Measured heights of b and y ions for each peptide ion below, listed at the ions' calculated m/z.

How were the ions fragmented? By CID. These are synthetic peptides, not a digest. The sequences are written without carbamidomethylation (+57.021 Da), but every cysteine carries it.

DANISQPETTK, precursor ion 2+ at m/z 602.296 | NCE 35
m=187.071 h=1 <b2>
m=248.160 h=2 <y2>
m=288.155 h=1 <y5^2+>
m=301.114 h=18 <b3>
m=349.208 h=3 <y3>
m=352.185 h=1 <y6^2+>
m=414.198 h=27 <b4>
m=452.243 h=1 <y8^2+>
m=478.251 h=1 <y4>
m=501.230 h=10 <b5>
m=509.264 h=15 <y9^2+>
m=544.783 h=1 <y10^2+>
m=575.304 h=56 <y5>
m=629.289 h=19 <b6>
m=703.362 h=17 <y6>
m=726.342 h=1 <b7>
m=790.394 h=100 <y7>
m=855.384 h=2 <b8>
m=903.478 h=11 <y8>
m=956.432 h=3 <b9>
m=1017.521 h=3 <y9>
m=1057.480 h=2 <b10>

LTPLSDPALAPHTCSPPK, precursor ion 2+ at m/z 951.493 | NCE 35
m=312.192 h=1 <b3>
m=341.218 h=4 <y3>
m=425.276 h=2 <b4>
m=428.250 h=2 <y4>
m=512.308 h=2 <b5>
m=554.284 h=1 <y10^2+>
m=588.281 h=2 <y5>
m=607.332 h=1 <b12^2+>
m=627.335 h=9 <b6>
m=638.329 h=19 <y12^2+>
m=689.329 h=4 <y6>
m=695.843 h=4 <y13^2+>
m=724.388 h=1 <b7>
m=739.359 h=7 <y14^2+>
m=781.388 h=1 <b15^2+>
m=795.425 h=4 <b8>
m=826.388 h=3 <y7>
m=829.914 h=1 <b16^2+>
m=844.427 h=91 <y16^2+>
m=878.440 h=3 <b17^2+>
m=894.951 h=6 <y17^2+>
m=908.509 h=18 <b9>
m=923.440 h=79 <y8>
m=979.546 h=20 <b10>
m=994.477 h=43 <y9>
m=1076.599 h=1 <b11>
m=1107.562 h=10 <y10>
m=1178.599 h=2 <y11>
m=1213.658 h=3 <b12>
m=1275.651 h=100 <y12>
m=1314.705 h=1 <b13>
m=1390.678 h=11 <y13>
m=1474.736 h=2 <b14>
m=1477.710 h=8 <y14>
m=1561.768 h=4 <b15>
m=1590.794 h=1 <y15>
m=1658.821 h=1 <b16>
m=1687.847 h=1 <y16>

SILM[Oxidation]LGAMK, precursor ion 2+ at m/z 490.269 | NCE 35
m=147.113 h=1 <y1>
m=201.123 h=20 <b2>
m=203.610 h=1 <y4^2+>
m=260.152 h=1 <y5^2+>
m=278.153 h=4 <y2>
m=314.207 h=5 <b3>
m=333.669 h=1 <y6^2+>
m=349.190 h=5 <y3>
m=390.211 h=66 <y7^2+>
m=406.212 h=12 <y4>
m=446.753 h=4 <y8^2+>
m=461.243 h=8 <b4>
m=519.296 h=12 <y5>
m=574.327 h=6 <b5>
m=631.348 h=3 <b6>
m=666.331 h=20 <y6>
m=702.385 h=5 <b7>
m=779.415 h=100 <y7>
m=833.426 h=7 <b8>
m=892.499 h=1 <y8>

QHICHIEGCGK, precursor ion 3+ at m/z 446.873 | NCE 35
m=147.113 h=2 <y1>
m=204.134 h=3 <y2>
m=211.097 h=1 <y4^2+>
m=266.125 h=3 <b2>
m=270.123 h=1 <b4^2+>
m=275.618 h=1 <y5^2+>
m=332.160 h=28 <y6^2+>
m=338.653 h=2 <b5^2+>
m=364.165 h=1 <y3>
m=379.209 h=1 <b3>
m=395.195 h=5 <b6^2+>
m=400.690 h=18 <y7^2+>
m=421.186 h=32 <y4>
m=459.716 h=1 <b7^2+>
m=480.705 h=59 <y8^2+>
m=488.227 h=1 <b8^2+>
m=537.247 h=100 <y9^2+>
m=539.240 h=2 <b4>
m=550.229 h=59 <y5>
m=568.242 h=3 <b9^2+>
m=596.753 h=21 <b10^2+>
m=605.776 h=8 <y10^2+>
m=663.313 h=19 <y6>
m=676.298 h=3 <b5>
m=800.372 h=2 <y7>

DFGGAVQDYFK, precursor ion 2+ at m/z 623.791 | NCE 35
m=263.103 h=18 <b2>
m=294.181 h=10 <y2>
m=320.124 h=6 <b3>
m=350.669 h=1 <y5^2+>
m=377.146 h=9 <b4>
m=400.203 h=1 <y6^2+>
m=435.721 h=1 <y7^2+>
m=448.183 h=44 <b5>
m=457.245 h=8 <y3>
m=464.232 h=1 <y8^2+>
m=492.743 h=23 <y9^2+>
m=547.251 h=41 <b6>
m=572.271 h=25 <y4>
m=675.310 h=10 <b7>
m=700.330 h=81 <y5>
m=790.337 h=5 <b8>
m=799.398 h=83 <y6>
m=870.436 h=21 <y7>
m=927.457 h=24 <y8>
m=953.400 h=14 <b9>
m=984.479 h=100 <y9>
m=1100.468 h=13 <b10>
m=1131.547 h=1 <y10>

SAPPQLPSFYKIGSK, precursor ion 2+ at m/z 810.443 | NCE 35
m=234.145 h=1 <y2>
m=256.129 h=1 <b3>
m=291.166 h=1 <y3>
m=353.182 h=1 <b4>
m=404.250 h=1 <y4>
m=465.258 h=1 <y8^2+>
m=481.241 h=1 <b5>
m=513.785 h=1 <y9^2+>
m=532.345 h=1 <y5>
m=570.327 h=1 <y10^2+>
m=594.325 h=2 <b6>
m=608.822 h=1 <b11^2+>
m=634.356 h=1 <y11^2+>
m=665.364 h=1 <b12^2+>
m=682.882 h=1 <y12^2+>
m=691.377 h=1 <b7>
m=693.874 h=1 <b13^2+>
m=695.409 h=1 <y6>
m=731.409 h=100 <y13^2+>
m=737.390 h=1 <b14^2+>
m=766.927 h=1 <y14^2+>
m=778.409 h=1 <b8>
m=842.477 h=1 <y7>
m=925.478 h=2 <b9>
m=929.509 h=1 <y8>
m=1026.562 h=8 <y9>
m=1088.541 h=1 <b10>
m=1139.646 h=1 <y10>
m=1216.636 h=1 <b11>
m=1267.704 h=1 <y11>
m=1329.720 h=1 <b12>
m=1364.757 h=3 <y12>
m=1386.742 h=1 <b13>
m=1461.810 h=1 <y13>
m=1473.774 h=1 <b14>

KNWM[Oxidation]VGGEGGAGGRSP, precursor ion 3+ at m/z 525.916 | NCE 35
m=180.106 h=1 <y3^2+>
m=203.103 h=2 <y2>
m=215.116 h=1 <b3^2+>
m=237.127 h=1 <y5^2+>
m=243.145 h=1 <b2>
m=272.646 h=6 <y6^2+>
m=288.634 h=1 <b4^2+>
m=301.156 h=7 <y7^2+>
m=329.667 h=10 <y8^2+>
m=338.168 h=1 <b5^2+>
m=359.204 h=3 <y3>
m=366.679 h=1 <b6^2+>
m=394.188 h=2 <y9^2+>
m=395.189 h=1 <b7^2+>
m=416.225 h=25 <y4>
m=422.699 h=2 <y10^2+>
m=429.224 h=3 <b3>
m=451.210 h=9 <y11^2+>
m=459.711 h=10 <b8^2+>
m=473.247 h=98 <y5>
m=488.221 h=9 <b9^2+>
m=500.744 h=6 <y12^2+>
m=516.732 h=23 <b10^2+>
m=544.284 h=28 <y6>
m=552.251 h=100 <b11^2+>
m=574.262 h=2 <y13^2+>
m=576.260 h=3 <b4>
m=580.761 h=23 <b12^2+>
m=601.305 h=9 <y7>
m=609.272 h=4 <b13^2+>
m=658.327 h=9 <y8>
m=667.301 h=2 <y14^2+>
m=675.328 h=7 <b5>
m=687.323 h=8 <b14^2+>
m=724.323 h=2 <y15^2+>
m=730.839 h=33 <b15^2+>
m=732.350 h=9 <b6>
m=787.369 h=1 <y9>
m=789.371 h=2 <b7>
m=844.391 h=1 <y10>
m=901.412 h=1 <y11>
m=918.414 h=8 <b8>
m=975.435 h=7 <b9>
m=1000.481 h=1 <y12>
m=1032.457 h=3 <b10>
m=1103.494 h=1 <b11>
m=1333.595 h=1 <y14>

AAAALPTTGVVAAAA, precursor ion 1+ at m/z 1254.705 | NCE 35
m=398.240 h=1 <b5>
m=495.293 h=1 <b6>
m=501.303 h=1 <y6>
m=558.325 h=1 <y7>
m=596.340 h=1 <b7>
m=659.372 h=1 <y8>
m=697.388 h=9 <b8>
m=754.409 h=3 <b9>
m=760.420 h=1 <y9>
m=853.478 h=12 <b10>
m=857.473 h=26 <y10>
m=952.546 h=30 <b11>
m=970.557 h=7 <y11>
m=1023.583 h=36 <b12>
m=1041.594 h=1 <y12>
m=1094.620 h=66 <b13>
m=1112.631 h=3 <y13>
m=1165.658 h=100 <b14>
m=1183.668 h=1 <y14>

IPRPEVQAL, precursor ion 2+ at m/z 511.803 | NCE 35
m=203.139 h=13 <y2>
m=211.144 h=1 <b2>
m=297.174 h=1 <b5^2+>
m=331.198 h=3 <y3>
m=346.708 h=1 <b6^2+>
m=367.245 h=5 <b3>
m=410.737 h=39 <b7^2+>
m=430.266 h=1 <y4>
m=446.256 h=100 <b8^2+>
m=455.261 h=11 <y8^2+>
m=464.298 h=1 <b4>
m=559.309 h=1 <y5>
m=593.341 h=3 <b5>
m=656.361 h=4 <y6>
m=692.409 h=15 <b6>
m=812.462 h=1 <y7>
m=820.468 h=33 <b7>
m=891.505 h=11 <b8>
m=909.515 h=2 <y8>

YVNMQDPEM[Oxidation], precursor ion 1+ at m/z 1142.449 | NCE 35
m=377.182 h=12 <b3>
m=392.149 h=54 <y3>
m=507.176 h=39 <y4>
m=508.222 h=9 <b4>
m=635.234 h=16 <y5>
m=636.281 h=17 <b5>
m=751.308 h=100 <b6>
m=766.275 h=12 <y6>
m=848.361 h=1 <b7>
m=880.318 h=33 <y7>
m=977.403 h=38 <b8>
m=979.386 h=1 <y8>

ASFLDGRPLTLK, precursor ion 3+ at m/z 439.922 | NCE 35
m=130.602 h=1 <y2^2+>
m=147.113 h=1 <y1>
m=159.076 h=5 <b2>
m=260.197 h=1 <y2>
m=286.194 h=1 <y5^2+>
m=306.145 h=1 <b3>
m=361.245 h=1 <y3>
m=364.245 h=1 <y6^2+>
m=374.193 h=1 <b7^2+>
m=392.756 h=19 <y7^2+>
m=419.229 h=3 <b4>
m=450.269 h=6 <y8^2+>
m=474.329 h=1 <y4>
m=479.261 h=1 <b9^2+>
m=506.811 h=21 <y9^2+>
m=529.785 h=1 <b10^2+>
m=534.256 h=3 <b5>
m=571.381 h=2 <y5>
m=580.345 h=100 <y10^2+>
m=586.327 h=1 <b11^2+>
m=591.277 h=1 <b6>
m=623.861 h=15 <y11^2+>
m=747.378 h=1 <b7>
m=784.504 h=1 <y7>
m=899.531 h=1 <y8>
m=1012.615 h=1 <y9>
m=1058.563 h=1 <b10>

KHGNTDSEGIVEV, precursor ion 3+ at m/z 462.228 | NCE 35
m=133.584 h=1 <b2^2+>
m=162.095 h=1 <b3^2+>
m=219.116 h=1 <b4^2+>
m=247.129 h=3 <y2>
m=266.161 h=1 <b2>
m=323.183 h=1 <b3>
m=327.154 h=1 <b6^2+>
m=346.197 h=1 <y3>
m=435.191 h=1 <b8^2+>
m=437.226 h=1 <b4>
m=463.702 h=1 <b9^2+>
m=516.303 h=1 <y5>
m=520.244 h=6 <b10^2+>
m=538.273 h=1 <b5>
m=569.778 h=19 <b11^2+>
m=628.791 h=1 <y12^2+>
m=634.299 h=100 <b12^2+>
m=645.345 h=1 <y6>
m=653.300 h=1 <b6>
m=732.377 h=1 <y7>
m=740.332 h=1 <b7>
m=847.404 h=1 <y8>
m=869.375 h=1 <b8>
m=926.396 h=1 <b9>
m=948.452 h=1 <y9>
m=1039.480 h=1 <b10>
m=1138.549 h=1 <b11>

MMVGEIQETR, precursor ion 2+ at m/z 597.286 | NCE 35
m=175.119 h=1 <y1>
m=263.088 h=41 <b2>
m=276.167 h=11 <y2>
m=362.157 h=22 <b3>
m=388.201 h=1 <y6^2+>
m=405.209 h=16 <y3>
m=416.712 h=1 <y7^2+>
m=419.178 h=4 <b4>
m=466.246 h=61 <y8^2+>
m=531.766 h=13 <y9^2+>
m=533.268 h=35 <y4>
m=548.221 h=15 <b5>
m=646.352 h=34 <y5>
m=661.305 h=15 <b6>
m=775.394 h=15 <y6>
m=789.363 h=10 <b7>
m=832.416 h=98 <y7>
m=918.406 h=11 <b8>
m=931.484 h=100 <y8>
m=1019.454 h=4 <b9>
m=1062.525 h=6 <y9>

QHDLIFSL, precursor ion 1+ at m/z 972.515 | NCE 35
m=366.202 h=3 <y3>
m=381.152 h=4 <b3>
m=479.286 h=5 <y4>
m=494.236 h=18 <b4>
m=592.370 h=3 <y5>
m=607.320 h=79 <b5>
m=707.397 h=4 <y6>
m=754.388 h=100 <b6>
m=841.420 h=77 <b7>
m=844.456 h=3 <y7>